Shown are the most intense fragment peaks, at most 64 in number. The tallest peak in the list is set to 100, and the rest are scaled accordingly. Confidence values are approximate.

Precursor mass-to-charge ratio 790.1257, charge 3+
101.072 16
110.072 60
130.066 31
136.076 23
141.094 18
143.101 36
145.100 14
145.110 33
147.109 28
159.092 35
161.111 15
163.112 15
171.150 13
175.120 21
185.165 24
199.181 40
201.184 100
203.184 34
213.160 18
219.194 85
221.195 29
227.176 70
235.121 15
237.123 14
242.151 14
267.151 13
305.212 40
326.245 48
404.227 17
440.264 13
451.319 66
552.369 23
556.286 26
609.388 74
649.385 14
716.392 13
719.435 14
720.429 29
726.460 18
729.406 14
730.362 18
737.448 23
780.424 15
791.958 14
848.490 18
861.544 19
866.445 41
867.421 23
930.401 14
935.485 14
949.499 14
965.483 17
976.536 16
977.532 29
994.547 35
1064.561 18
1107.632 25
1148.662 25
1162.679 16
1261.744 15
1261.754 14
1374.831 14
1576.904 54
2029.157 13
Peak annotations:
451.319,y1
552.369,y2
609.388,y3
737.448,y4
994.547,y6
1107.632,y7
213.160,b2
861.544,b5
1148.662,b7
1261.744,b8
1374.831,b9
719.435,y4-H2O
976.536,y6-H2O
977.532,y6-NH3
185.165,a2
649.385,internal-DTK[iTRAQ8plex]
101.072,imm Q
159.092,imm W
305.212,tag ion
Possible peptides:
1) VLDTK[iTRAQ8plex]WTLLQEQGTK[iTRAQ8plex] | confident
Calculated monoisotopic mass: 2367.3623 Da; Error: -3.0 ppm; Precursor neutral mass: 2367.355 Da; Order not shown by the fragments: V1-L2, D3-K5, W6-T7, Q10-E11

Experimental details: This one is from Homo sapiens. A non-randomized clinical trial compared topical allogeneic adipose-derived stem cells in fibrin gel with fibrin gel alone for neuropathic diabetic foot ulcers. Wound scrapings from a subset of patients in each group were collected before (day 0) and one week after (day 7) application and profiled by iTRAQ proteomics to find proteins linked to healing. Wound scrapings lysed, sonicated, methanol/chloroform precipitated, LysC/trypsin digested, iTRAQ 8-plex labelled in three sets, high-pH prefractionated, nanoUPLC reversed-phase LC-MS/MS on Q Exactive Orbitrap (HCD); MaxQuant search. Recorded for this sample: material: wound scraping; clinical group: neuropathic diabetic foot ulcer. Proteolytic enzyme: trypsin. These spectra were measured on Q Exactive. Fragment peaks have been charge-reduced to 1+ wherever their charge could be determined.